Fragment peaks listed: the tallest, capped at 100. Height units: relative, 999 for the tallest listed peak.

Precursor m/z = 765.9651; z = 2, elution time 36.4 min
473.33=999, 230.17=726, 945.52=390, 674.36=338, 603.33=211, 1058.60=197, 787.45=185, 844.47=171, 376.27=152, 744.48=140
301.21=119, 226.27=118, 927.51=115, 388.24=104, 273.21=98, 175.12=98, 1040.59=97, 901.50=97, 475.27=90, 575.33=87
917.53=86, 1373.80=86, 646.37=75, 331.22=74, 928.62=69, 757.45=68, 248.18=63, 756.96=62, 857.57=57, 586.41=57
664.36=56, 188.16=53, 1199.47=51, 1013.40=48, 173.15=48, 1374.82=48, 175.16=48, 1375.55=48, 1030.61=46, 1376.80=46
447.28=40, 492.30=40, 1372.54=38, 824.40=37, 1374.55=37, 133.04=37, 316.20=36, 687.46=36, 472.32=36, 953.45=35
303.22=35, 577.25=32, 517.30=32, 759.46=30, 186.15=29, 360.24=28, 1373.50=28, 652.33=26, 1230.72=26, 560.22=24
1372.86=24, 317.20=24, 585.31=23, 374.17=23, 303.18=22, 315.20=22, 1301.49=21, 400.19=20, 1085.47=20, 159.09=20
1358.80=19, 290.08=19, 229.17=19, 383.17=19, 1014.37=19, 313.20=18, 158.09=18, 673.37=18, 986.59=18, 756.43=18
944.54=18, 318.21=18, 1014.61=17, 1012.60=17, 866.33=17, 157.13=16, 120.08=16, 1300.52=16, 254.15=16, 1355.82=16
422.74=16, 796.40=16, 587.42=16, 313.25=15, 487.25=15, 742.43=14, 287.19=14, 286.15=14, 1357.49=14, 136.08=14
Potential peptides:
  [TMT6plex]-ASSQALGTIPK[TMT6plex] (0.99)
Mods: a TMT 6/10/11-plex tag on the N-terminus and a TMT 6/10/11-plex tag on K11 | Error: -1.7 ppm | Bonds covered: 10 of 10 | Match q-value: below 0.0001 | From protein: Microspherule protein 1 (MCRS1, Q96EZ8) | Residues: 34-44 | Species: Homo sapiens | Observed mass: 1529.916 Da | Residues whose order the peaks leave open: none
Peak annotations: 230.17 tag ion; 273.21 a1; 301.21 b1; 360.24 a2; 374.17 SSQA internal; 376.27 y1; 388.24 b2; 447.28 a3; 473.33 y2; 475.27 b3; 575.33 a4; 586.41 y3; 603.33 b4; 646.37 a5; 674.36 b5; 687.46 y4; 744.48 y5; 756.96 prec-H2O²⁺; 757.45 prec-NH3²⁺; 787.45 b6; 844.47 b7; 857.57 y6; 917.53 a8; 927.51 b8-H2O; 945.52 b8; 1030.61 a9; 1040.59 b9-H2O; 1058.60 b9; 1230.72 y10

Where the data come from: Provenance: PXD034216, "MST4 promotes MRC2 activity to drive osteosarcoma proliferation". The biological material was derived from Homo sapiens. Sample details: strain: SaOS-2; material: osteosarcoma cells; tmt mix: MST4 overexpression and empty vector control, three replicates each. Protease used: trypsin. How were the spectra acquired? On Orbitrap Fusion, using HCD.